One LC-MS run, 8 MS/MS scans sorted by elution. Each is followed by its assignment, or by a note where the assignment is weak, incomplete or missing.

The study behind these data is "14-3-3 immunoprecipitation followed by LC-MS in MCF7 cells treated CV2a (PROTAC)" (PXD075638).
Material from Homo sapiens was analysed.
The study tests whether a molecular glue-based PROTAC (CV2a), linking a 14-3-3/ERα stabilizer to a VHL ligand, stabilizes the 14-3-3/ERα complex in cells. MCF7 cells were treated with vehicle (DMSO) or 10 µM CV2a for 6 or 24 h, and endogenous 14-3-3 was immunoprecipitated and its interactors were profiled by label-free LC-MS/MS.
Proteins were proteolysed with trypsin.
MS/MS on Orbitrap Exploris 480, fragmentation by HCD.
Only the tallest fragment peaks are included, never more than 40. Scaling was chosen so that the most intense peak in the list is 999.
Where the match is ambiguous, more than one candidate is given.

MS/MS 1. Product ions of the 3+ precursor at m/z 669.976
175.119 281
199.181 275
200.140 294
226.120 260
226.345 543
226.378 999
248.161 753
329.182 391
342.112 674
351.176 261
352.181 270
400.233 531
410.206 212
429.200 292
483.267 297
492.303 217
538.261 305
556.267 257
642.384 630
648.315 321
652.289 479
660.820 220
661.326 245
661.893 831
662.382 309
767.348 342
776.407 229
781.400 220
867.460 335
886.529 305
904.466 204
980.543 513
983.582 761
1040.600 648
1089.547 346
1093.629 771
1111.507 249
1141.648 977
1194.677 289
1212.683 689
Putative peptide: QGSITSPQANEQSVT(+79.97)PQR
Match probability: 0.50
Competing matches: QGSITSPQANEQS(+79.97)VTPQR (0.05)
These differ only in where the modification sits.
Fragment assignments, assuming the first:
400.233 y3
767.348 y6
483.267 y4-H3PO4
175.119 y1
556.267 b6-H2O

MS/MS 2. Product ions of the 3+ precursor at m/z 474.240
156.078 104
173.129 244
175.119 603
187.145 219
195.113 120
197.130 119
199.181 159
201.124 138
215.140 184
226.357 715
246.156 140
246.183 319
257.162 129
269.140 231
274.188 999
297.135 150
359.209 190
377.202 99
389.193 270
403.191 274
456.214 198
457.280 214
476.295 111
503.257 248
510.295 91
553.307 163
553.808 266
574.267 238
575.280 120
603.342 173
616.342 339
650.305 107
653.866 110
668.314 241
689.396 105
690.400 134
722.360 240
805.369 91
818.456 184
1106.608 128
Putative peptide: QWLNS(-18.01)GHINDVR
Match probability: 0.80
Fragment assignments:
274.188 y2
175.119 y1
616.342 y5
403.191 b7²⁺
503.257 y4
668.314 b6
574.267 b10²⁺
297.135 b2-H2O
257.162 y2-NH3
195.113 y3²⁺
650.305 b6-H2O
377.202 y6²⁺
805.369 b7

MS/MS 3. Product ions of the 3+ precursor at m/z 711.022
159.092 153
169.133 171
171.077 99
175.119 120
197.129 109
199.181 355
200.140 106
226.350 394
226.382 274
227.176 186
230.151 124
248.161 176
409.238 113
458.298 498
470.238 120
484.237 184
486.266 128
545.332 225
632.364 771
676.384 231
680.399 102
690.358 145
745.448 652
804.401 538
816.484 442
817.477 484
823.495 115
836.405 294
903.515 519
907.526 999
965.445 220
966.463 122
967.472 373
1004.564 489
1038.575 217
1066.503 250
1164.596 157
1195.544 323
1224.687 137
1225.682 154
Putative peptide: SK(+14.02)QQGFNYC(+57.02)TSAISSPLTK
Match probability: 0.85
Matched intensity: 48%
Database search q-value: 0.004
Species: Homo sapiens
Fragment assignments:
632.364 y6
745.448 y7
804.401 b7
903.515 y9
458.298 y4
1004.564 y10
816.484 y8
967.472 b8
545.332 y5
484.237 b8²⁺
248.161 y2
1164.596 y11
690.358 b6
486.266 b4
230.151 b2

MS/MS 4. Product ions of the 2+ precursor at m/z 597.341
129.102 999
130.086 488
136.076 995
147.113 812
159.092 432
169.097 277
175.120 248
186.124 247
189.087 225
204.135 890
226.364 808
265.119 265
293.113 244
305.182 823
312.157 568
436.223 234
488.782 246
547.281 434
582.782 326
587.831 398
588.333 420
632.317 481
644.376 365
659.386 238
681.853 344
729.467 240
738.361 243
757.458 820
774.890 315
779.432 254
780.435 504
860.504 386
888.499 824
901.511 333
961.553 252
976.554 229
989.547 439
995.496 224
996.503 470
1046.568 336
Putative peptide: RSSLLSLMTGK at M+1
Match probability: 0.99
Matched intensity: 51%
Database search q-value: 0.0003
Species: Homo sapiens
Fragment assignments:
129.102 y1-H2O
204.135 y2
888.499 b8
305.182 y3
757.458 b7
147.113 y1
130.086 y1-NH3
989.547 b9
588.333 precursor-NH3²⁺
587.831 precursor-H2O²⁺
860.504 a8
644.376 b6
1046.568 b10
961.553 a9
186.124 y2-H2O
729.467 a7
436.223 y4

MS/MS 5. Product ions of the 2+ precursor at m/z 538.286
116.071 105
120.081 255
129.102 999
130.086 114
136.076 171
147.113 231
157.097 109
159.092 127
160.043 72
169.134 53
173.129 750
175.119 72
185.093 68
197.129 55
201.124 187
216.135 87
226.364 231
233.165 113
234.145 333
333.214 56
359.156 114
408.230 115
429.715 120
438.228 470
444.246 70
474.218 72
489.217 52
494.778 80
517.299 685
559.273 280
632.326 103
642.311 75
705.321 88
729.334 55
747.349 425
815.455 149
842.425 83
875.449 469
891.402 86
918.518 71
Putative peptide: SLKDDPSVSK
Match probability: 0.99
Matched intensity: 73%
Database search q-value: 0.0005
Species: Staphylococcus aureus
Fragment assignments:
129.102 y1-H2O
173.129 a2
517.299 y5
438.228 y8²⁺
875.449 y8
747.349 y7
234.145 y2
559.273 b5
147.113 y1
201.124 b2
429.715 y8-NH3²⁺
359.156 KDD internal
130.086 y1-NH3
157.097 PS-CO internal
632.326 y6
216.135 y2-H2O
842.425 b8
444.246 b4
185.093 PS internal
333.214 y3

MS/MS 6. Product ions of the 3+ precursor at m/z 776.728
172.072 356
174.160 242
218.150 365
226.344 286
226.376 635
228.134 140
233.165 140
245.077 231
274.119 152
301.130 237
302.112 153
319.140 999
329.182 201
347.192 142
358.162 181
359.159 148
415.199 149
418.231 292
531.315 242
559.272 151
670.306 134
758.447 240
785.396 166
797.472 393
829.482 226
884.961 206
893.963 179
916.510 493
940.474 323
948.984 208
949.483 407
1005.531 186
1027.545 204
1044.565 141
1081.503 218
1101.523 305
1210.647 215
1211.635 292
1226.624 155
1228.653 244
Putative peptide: NGFIQSLKDDPS(-18.01)QSANLLAEAK
Match probability: 0.25
Competing matches: NGFIQSLKD(-18.01)DPSQSANLLAEAK (0.20); NGFIQSLKDD(-18.01)PSQSANLLAEAK (0.20); NGFIQS(-18.01)LKDDPSQSANLLAEAK (0.20)
These differ only in where the modification sits.
Species: Staphylococcus aureus
Fragment assignments, assuming the first:
319.140 b3
916.510 y9
949.483 y18²⁺+i
218.150 y2
172.072 b2
940.474 y18-NH3²⁺
1101.523 b10-NH3
418.231 y4
531.315 y5
758.447 y7
301.130 b3-H2O
829.482 y8
1210.647 y12
948.984 y18²⁺
884.961 y17²⁺
1027.545 y10-NH3
329.182 y3-H2O
1005.531 y19²⁺
302.112 b3-NH3
415.199 b4-NH3
359.159 KDD internal
347.192 y3
1044.565 y10
228.134 NL internal

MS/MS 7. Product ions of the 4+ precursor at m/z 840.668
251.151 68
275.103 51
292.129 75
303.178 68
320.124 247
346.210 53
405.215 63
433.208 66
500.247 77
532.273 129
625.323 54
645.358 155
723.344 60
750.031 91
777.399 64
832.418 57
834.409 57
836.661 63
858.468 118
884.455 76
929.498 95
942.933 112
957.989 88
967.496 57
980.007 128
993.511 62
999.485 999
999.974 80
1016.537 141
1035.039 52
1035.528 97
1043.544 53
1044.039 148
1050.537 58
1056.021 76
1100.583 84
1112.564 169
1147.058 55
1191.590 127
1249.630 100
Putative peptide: ADNK(+57.02)FNKEQQNAFYEILHLPNLNEEQR
Match probability: 0.10
Competing matches: ADNKFNK(+57.02)EQQNAFYEILHLPNLNEEQR (0.10); (+57.02)-ADNKFNKEQQNAFYEILHLPNLNEEQR (0.10)
These differ only in where the modification sits.
Fragment assignments, assuming the first:
999.485 y8
1112.564 y9
942.933 b15²⁺
1249.630 y10
750.031 b18³⁺
957.989 y15²⁺
500.247 y8²⁺
1056.021 b17²⁺
884.455 y14²⁺
251.151 LH internal
303.178 y2
993.511 y16²⁺
723.344 b12²⁺
1050.537 y17²⁺
625.323 y10²⁺

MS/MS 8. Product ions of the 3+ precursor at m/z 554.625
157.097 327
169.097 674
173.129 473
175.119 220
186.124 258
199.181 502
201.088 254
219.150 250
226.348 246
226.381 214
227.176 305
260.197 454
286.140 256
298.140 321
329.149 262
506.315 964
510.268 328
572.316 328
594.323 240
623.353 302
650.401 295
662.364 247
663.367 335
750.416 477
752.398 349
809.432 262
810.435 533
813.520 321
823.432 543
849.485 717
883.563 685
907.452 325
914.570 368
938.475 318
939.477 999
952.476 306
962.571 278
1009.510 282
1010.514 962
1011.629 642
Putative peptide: SLEGIFDDIVPDGKR at M+1
Match probability: 0.40
Fragment assignments:
173.129 a2
572.316 y5
175.119 y1